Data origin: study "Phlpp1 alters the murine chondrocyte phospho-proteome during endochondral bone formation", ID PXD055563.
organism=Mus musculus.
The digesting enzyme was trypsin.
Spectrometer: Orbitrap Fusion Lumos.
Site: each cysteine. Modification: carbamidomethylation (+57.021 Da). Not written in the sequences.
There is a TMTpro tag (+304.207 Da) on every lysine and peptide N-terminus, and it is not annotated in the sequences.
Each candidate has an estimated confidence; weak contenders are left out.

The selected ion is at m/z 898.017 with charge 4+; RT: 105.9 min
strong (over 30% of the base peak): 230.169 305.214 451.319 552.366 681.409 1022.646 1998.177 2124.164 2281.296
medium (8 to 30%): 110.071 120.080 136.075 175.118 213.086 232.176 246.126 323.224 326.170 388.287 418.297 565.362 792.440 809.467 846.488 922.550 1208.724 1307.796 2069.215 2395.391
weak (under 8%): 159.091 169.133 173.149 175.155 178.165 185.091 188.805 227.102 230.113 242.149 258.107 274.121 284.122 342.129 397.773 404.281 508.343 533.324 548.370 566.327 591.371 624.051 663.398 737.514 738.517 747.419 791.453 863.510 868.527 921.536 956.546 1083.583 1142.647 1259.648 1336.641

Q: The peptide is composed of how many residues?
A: Residue count: 20.

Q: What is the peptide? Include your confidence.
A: KGLDWVKEEAPDILCLQETK (0.99)

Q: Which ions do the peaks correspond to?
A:
2281.30,b12
451.32,y1
1022.65,b4
552.37,y2
1998.18,b9
305.21,whole tag
681.41,y3
2069.22,b10
809.47,y4
792.44,y4-NH3
213.09,internal PD
246.13,internal LC-CO
922.55,y5
1208.72,b5
326.17,internal PDI
1307.80,b6
274.12,internal LC
185.09,internal PD-CO
258.11,internal QE
159.09,imm. W
737.51,b1
242.15,internal LQ
284.12,internal APD
663.40,y3-H2O
230.11,internal QE-CO
791.45,y4-H2O
397.77,b2^2

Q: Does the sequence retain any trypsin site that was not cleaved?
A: The chain stayed uncut after K1 and K7, which makes 2.

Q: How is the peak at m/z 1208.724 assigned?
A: The ion b5 accounts for m/z 1208.724: the first 5 residues (KGLDW), charge 1+.

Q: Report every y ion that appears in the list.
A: y1, y2, y3, y4 and y5.